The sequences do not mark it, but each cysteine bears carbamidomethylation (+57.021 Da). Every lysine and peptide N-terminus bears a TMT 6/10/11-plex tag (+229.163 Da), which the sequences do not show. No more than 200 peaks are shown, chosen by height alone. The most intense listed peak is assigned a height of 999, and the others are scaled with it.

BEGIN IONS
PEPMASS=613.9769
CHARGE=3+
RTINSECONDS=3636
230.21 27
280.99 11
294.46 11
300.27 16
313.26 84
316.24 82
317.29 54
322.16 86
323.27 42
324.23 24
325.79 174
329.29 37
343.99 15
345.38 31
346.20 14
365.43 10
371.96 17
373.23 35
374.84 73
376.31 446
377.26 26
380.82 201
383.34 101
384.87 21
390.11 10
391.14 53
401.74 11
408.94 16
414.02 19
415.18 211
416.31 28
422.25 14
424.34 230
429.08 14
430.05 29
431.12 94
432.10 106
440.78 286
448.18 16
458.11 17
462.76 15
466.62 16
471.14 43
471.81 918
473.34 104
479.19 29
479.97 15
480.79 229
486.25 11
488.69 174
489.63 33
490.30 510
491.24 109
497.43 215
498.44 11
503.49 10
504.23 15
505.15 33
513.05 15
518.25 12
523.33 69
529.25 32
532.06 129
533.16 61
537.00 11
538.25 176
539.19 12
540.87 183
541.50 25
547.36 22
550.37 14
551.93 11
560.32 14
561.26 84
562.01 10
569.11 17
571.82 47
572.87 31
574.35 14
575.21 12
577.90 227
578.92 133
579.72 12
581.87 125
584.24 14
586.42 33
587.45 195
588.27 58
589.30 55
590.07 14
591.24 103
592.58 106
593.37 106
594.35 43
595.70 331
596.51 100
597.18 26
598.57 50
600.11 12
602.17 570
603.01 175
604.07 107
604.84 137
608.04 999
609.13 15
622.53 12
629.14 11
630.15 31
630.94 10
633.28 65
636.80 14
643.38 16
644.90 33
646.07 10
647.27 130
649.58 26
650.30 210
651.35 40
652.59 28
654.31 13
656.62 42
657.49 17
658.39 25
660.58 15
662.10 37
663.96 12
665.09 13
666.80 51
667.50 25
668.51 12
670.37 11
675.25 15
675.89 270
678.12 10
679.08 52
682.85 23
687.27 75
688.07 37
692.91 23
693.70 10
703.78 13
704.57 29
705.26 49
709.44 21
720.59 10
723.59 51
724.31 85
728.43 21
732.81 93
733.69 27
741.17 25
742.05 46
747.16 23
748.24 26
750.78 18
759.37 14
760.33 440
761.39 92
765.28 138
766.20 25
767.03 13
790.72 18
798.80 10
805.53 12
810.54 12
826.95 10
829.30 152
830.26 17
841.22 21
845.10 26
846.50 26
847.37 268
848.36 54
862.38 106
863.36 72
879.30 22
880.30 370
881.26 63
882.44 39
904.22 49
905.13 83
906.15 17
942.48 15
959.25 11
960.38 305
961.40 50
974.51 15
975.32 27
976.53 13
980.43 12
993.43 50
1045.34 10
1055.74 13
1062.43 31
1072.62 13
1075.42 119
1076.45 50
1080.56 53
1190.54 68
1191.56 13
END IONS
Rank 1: SSENLSLDDCNK (firm)
Modified residues: only the fixed ones | Formula: C69[13C]8H128N18[15N]2O29S | Intensity explained: 55% | Cleavages seen: 8 of 11 | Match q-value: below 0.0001 | Observed mass: 1838.909 Da | Order not fixed by the main ion series: S1-N4
Annotation: 376.31 -> y_1, 490.30 -> y_2, 650.30 -> y_3, 325.79 -> y_3 2+, 765.28 -> y_4, 383.34 -> y_4 2+, 880.30 -> y_5, 440.78 -> y_5 2+, 993.43 -> y_6, 497.43 -> y_6 2+, 1080.56 -> y_7, 540.87 -> y_7 2+, 647.27 -> b_4, 760.33 -> b_5, 847.37 -> b_6, 424.34 -> b_6 2+, 960.38 -> b_7, 480.79 -> b_7 2+, 1075.42 -> b_8, 538.25 -> b_8 2+, 1190.54 -> b_9, 595.70 -> b_9 2+, 675.89 -> b_10 2+, 732.81 -> b_11 2+, 633.28 -> y_3-NH3, 862.38 -> y_5-H2O, 415.18 -> b_6-H2O 2+, 471.81 -> b_7-H2O 2+, 608.04 -> p-H2O 3+, 377.26 -> y_1 isotope, 491.24 -> y_2 isotope, 651.35 -> y_3 isotope, 761.39 -> b_5 isotope, 766.20 -> y_4 isotope, 848.36 -> b_6 isotope, 881.26 -> y_5 isotope, 961.40 -> b_7 isotope, 1076.45 -> b_8 isotope, 1191.56 -> b_9 isotope

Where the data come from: The specimen is from Mus musculus. The protease used was trypsin. The technique used to fragment the peptides was CID. Low-resolution MS/MS; allow 0.5 m/z on fragment masses.